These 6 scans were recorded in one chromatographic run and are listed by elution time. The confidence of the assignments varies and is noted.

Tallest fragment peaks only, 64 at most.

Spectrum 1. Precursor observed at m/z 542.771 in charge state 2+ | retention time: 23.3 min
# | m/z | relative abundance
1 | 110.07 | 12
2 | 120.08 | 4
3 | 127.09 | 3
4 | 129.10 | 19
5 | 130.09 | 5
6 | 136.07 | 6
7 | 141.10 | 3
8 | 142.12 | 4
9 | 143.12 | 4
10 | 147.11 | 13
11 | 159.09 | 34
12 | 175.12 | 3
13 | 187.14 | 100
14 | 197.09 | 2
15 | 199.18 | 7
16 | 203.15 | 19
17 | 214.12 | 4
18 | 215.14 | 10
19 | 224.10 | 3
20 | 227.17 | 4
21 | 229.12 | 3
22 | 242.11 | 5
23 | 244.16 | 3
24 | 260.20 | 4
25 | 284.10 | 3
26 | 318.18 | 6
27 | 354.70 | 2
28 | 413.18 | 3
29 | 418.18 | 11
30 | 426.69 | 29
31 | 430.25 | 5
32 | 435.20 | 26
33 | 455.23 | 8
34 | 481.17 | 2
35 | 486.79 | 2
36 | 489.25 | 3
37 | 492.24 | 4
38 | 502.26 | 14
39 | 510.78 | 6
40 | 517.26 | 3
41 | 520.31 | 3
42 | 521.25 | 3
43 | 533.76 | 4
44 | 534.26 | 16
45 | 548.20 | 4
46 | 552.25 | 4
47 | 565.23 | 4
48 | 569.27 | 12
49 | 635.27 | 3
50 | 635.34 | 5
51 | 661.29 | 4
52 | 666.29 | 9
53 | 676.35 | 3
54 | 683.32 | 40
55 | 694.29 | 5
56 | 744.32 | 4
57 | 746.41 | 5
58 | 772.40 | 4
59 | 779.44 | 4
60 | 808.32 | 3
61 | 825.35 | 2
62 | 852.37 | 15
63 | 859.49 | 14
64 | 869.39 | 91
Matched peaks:
* 147.11 = y1
* 260.20 = y2
* 520.31 = y4
* 635.34 = y5
* 318.18 = y5 2+
* 772.40 = y6
* 242.11 = b2
* 565.23 = b5
* 825.35 = b7
* 413.18 = b7 2+
* 129.10 = y1-H2O
* 130.09 = y1-NH3
* 779.44 = y7-CH4SO
* 224.10 = b2-H2O
* 548.20 = b5-NH3
* 661.29 = b6-NH3
* 808.32 = b7-NH3
* 127.09 = a1
* 214.12 = a2
* 510.78 = precursor-CH4SO 2+
* 534.26 = precursor-NH3 2+
* 110.07 = immonium H
Best match: [Delta:H(2)C(2)]-QSAHDLM[Oxidation]IK - tentative

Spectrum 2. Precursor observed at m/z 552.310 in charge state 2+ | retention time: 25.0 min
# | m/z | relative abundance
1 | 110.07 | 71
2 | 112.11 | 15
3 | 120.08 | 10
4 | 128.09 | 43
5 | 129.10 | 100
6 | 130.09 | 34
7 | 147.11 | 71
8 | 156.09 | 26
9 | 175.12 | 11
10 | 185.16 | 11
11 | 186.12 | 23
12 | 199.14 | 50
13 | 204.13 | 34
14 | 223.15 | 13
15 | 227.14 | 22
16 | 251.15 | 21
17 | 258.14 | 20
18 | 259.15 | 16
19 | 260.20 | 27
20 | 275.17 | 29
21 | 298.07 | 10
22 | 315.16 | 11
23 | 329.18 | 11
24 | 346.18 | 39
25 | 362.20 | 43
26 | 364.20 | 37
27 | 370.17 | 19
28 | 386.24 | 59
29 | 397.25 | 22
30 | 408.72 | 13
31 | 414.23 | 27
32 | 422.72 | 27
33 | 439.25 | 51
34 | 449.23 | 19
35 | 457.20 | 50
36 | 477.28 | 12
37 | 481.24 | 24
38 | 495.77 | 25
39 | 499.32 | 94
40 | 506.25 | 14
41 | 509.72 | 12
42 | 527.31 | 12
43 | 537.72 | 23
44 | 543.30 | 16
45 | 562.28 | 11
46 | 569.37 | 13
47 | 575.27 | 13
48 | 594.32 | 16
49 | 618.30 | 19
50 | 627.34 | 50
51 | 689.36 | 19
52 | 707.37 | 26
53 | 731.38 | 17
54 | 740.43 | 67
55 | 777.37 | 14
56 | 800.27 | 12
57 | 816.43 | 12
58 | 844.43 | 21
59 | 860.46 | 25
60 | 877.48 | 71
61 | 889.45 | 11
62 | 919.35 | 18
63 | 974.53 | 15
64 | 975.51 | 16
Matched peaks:
* 147.11 = y1
* 260.20 = y2
* 397.25 = y3
* 627.34 = y5
* 740.43 = y6
* 877.48 = y7
* 439.25 = y7 2+
* 227.14 = b2
* 364.20 = b3
* 477.28 = b4
* 707.37 = b6
* 844.43 = b7
* 422.72 = b7 2+
* 129.10 = y1-H2O
* 130.09 = y1-NH3
* 362.20 = y6-NH3 2+
* 860.46 = y7-NH3
* 346.18 = b3-H2O
* 689.36 = b6-H2O
* 112.11 = a1
* 199.14 = a2
* 816.43 = a7
* 543.30 = precursor-H2O 2+
* 223.15 = int HL-CO
* 251.15 = int HL
* 481.24 = int HLTE
* 110.07 = immonium H
Best match: [Delta:H(2)C(2)]-ISHLTEHLK - tentative

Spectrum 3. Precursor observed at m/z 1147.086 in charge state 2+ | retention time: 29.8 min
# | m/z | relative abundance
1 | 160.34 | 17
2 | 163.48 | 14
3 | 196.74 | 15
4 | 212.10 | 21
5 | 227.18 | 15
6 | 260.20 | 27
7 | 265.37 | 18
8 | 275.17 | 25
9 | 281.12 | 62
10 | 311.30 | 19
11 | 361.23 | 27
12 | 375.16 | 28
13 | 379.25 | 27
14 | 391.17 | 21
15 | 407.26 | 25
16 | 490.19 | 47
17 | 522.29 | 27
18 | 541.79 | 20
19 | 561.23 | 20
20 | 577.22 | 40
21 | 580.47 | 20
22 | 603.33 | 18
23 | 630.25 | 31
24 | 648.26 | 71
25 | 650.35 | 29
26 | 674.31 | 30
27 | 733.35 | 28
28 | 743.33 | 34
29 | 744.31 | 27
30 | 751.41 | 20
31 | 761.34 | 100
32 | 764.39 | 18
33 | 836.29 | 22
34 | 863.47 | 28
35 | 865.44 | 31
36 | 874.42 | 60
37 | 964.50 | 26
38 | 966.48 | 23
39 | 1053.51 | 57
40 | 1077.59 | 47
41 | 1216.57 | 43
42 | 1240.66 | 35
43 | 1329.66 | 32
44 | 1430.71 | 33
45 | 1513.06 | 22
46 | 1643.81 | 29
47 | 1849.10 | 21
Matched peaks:
* 260.20 = y2
* 407.26 = y3
* 751.41 = y6
* 865.44 = y8
* 966.48 = y9
* 1053.51 = y10
* 1216.57 = y11
* 1329.66 = y12
* 1430.71 = y13
* 379.25 = b3
* 522.29 = b4
* 650.35 = b5
* 764.39 = b6
* 863.47 = b7
* 964.50 = b8
* 1077.59 = b9
* 1240.66 = b10
* 1643.81 = b15
* 361.23 = b3-H2O
* 281.12 = int HE[Methyl]
Best match: KLHE[Methyl]QNVTLYSTGGTQDFIK - fairly confident

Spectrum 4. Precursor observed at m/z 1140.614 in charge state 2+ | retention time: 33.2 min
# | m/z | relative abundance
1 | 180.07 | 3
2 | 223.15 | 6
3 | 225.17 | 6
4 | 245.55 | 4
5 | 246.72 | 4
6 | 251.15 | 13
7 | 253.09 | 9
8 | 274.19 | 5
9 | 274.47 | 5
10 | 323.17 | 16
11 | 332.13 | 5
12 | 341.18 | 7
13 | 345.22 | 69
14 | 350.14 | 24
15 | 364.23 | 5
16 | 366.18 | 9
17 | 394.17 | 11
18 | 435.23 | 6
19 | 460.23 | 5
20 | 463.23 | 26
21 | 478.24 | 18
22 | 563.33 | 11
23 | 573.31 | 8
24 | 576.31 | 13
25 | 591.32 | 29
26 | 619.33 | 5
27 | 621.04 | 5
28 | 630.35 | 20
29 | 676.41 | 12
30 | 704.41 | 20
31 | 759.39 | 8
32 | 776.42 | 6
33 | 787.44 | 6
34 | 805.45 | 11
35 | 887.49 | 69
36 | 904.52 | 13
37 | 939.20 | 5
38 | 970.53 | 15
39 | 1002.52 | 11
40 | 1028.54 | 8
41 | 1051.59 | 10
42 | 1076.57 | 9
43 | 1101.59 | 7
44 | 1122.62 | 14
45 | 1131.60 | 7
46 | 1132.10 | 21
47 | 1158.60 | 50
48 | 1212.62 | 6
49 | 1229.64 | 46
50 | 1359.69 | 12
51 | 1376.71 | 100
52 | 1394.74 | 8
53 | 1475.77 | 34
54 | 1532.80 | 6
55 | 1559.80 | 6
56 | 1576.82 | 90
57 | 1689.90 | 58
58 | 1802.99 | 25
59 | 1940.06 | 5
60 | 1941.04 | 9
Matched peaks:
* 274.19 = y2
* 345.22 = y3
* 630.35 = y6
* 759.39 = y7
* 887.49 = y8
* 1002.52 = y9
* 1101.59 = y10
* 1158.60 = y11
* 1229.64 = y12
* 1376.71 = y13
* 1475.77 = y14
* 1576.82 = y15
* 1689.90 = y16
* 1802.99 = y17
* 1940.06 = y18
* 970.53 = y18 2+
* 1076.57 = y20 2+
* 341.18 = b3
* 478.24 = b4
* 591.32 = b5
* 704.41 = b6
* 805.45 = b7
* 904.52 = b8
* 1051.59 = b9
* 1122.62 = b10
* 1212.62 = y12-NH3
* 1359.69 = y13-NH3
* 1559.80 = y15-NH3
* 323.17 = b3-H2O
* 460.23 = b4-H2O
* 573.31 = b5-H2O
* 787.44 = b7-H2O
* 563.33 = a5
* 676.41 = a6
* 1132.10 = precursor-NH3 2+
* 223.15 = int HL-CO
* 251.15 = int HL
* 253.09 = int DH
* 350.14 = int PDH
* 364.23 = int HLI
* 366.18 = int DHL
* 463.23 = int PDHL
* 576.31 = int PDHLI
Best match: KPDHLITVFAGVDKEAVDAAR[Dimethyl] - fairly confident

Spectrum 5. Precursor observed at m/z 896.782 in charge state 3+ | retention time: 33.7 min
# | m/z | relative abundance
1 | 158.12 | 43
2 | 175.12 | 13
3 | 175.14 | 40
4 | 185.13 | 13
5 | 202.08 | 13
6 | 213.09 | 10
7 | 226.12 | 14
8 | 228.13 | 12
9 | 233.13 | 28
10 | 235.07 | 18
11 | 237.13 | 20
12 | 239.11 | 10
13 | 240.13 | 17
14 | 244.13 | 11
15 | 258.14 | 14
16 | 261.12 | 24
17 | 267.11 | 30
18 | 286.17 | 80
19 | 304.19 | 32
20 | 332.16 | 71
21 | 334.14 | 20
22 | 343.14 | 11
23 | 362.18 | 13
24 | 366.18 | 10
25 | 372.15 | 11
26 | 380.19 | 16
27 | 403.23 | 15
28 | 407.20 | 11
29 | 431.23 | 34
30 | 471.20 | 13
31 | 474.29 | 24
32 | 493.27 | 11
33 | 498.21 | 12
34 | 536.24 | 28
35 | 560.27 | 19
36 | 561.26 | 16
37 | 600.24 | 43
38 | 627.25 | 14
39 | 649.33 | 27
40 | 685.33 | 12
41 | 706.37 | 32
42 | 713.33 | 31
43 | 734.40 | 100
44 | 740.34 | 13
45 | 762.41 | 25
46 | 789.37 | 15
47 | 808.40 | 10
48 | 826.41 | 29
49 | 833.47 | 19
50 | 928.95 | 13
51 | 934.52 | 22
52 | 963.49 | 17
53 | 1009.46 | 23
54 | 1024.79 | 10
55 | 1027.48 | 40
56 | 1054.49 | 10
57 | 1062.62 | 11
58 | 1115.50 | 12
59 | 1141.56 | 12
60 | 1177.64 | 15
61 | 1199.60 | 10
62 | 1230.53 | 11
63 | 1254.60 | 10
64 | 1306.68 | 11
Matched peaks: no assignments
Best match: no confident match

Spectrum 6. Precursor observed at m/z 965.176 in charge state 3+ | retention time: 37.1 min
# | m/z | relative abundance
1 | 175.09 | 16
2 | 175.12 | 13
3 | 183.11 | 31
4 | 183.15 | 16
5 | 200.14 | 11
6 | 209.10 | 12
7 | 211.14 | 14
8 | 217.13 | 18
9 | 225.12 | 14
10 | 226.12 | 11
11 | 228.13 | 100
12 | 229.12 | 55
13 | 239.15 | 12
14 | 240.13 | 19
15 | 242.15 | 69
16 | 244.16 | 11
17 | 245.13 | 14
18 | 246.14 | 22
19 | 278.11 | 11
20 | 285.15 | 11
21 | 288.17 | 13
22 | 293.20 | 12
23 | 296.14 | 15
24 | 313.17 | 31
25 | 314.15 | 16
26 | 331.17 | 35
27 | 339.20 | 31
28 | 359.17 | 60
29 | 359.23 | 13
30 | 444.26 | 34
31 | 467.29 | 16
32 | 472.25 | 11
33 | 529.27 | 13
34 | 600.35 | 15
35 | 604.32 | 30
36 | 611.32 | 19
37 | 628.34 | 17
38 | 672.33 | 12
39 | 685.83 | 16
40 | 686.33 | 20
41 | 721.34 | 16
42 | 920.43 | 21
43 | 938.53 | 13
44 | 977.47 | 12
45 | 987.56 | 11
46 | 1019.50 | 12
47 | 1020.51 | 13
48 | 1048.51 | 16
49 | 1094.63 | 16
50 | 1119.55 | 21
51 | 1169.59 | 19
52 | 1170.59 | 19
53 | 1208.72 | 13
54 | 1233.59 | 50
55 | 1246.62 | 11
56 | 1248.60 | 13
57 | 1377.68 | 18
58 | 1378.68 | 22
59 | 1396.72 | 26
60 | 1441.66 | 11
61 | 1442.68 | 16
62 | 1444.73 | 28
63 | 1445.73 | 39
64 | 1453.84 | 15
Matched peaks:
* 246.14 = y2
* 359.23 = y3
* 331.17 = b2
* 444.26 = b3
* 977.47 = b8
* 1048.51 = b9
* 1119.55 = b10
* 1233.59 = b11
* 685.83 = b12 2+
* 721.34 = b13 2+
* 228.13 = y2-H2O
* 229.12 = y2-NH3
* 313.17 = b2-H2O
* 314.15 = b2-NH3
* 359.17 = b6-H2O 2+
* 1169.59 = b11-CH4SO
* 1377.68 = b13-CH4SO
* 1020.51 = a9
* 285.15 = int NLG
* 339.20 = int PIQ
* 467.29 = int PIQK
* 472.25 = int PFNL
* 529.27 = int PFNLG
* 628.34 = int PFNLGV
* 686.33 = b12 2+ M+1
* 1170.59 = b11-CH4SO M+1
* 1378.68 = b13-CH4SO M+1
Best match: KW[Oxidation]ISM[Oxidation]GIEAANHAPIQKPFNLGVIQV - tentative

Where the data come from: The sample is from Flavobacterium johnsoniae UW101. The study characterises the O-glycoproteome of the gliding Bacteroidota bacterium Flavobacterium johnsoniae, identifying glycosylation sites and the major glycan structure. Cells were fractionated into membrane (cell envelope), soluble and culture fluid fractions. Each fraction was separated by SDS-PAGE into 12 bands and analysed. The sample: strain: UW101; material: soluble fraction; extract: SDS-PAGE gel bands, trypsin digest. Proteins were proteolysed with trypsin. Spectrometer: Orbitrap Fusion Lumos.